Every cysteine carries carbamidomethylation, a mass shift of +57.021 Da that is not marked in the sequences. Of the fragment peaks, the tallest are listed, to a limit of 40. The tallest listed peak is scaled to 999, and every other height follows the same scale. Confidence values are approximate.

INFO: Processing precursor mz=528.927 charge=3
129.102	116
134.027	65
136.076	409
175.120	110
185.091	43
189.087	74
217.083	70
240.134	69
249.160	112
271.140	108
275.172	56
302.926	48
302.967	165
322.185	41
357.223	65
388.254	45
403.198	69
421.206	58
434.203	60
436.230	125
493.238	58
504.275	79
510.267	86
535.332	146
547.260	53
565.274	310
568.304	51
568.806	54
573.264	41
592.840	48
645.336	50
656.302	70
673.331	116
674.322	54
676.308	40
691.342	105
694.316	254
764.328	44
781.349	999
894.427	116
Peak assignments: 136.076 = imm Y | 175.120 = y1 | 189.087 = internal SE-CO | 217.083 = internal SE | 240.134 = b2-H2O | 271.140 = internal NGV | 322.185 = y2 | 434.203 = internal NGVY | 436.230 = y3 | 510.267 = b5-H2O | 547.260 = y4-H2O | 565.274 = y4 | 673.331 = b6-H2O | 674.322 = b6-NH3 | 676.308 = y5-H2O | 691.342 = b6 | 694.316 = y5 | 764.328 = y6-NH3 | 781.349 = y6 | 894.427 = y7
Top hit: EKNGVYISEENFR
Conf.: 99%
Mods: none | Calculated mass: 1583.7580 Da | Bonds covered: 7 of 12 | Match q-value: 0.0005 | Protein match: Kinesin-like protein KIF11 (KIF11, P52732) | Protein positions: 394-406 | Measured neutral mass: 1583.759 Da

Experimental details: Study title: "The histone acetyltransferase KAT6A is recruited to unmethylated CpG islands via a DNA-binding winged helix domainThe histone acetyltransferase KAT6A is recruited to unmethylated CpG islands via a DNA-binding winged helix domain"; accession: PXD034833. The sample comes from Homo sapiens. Digestion of the proteins employed trypsin. Spectra were recorded on Q Exactive HF using HCD fragmentation.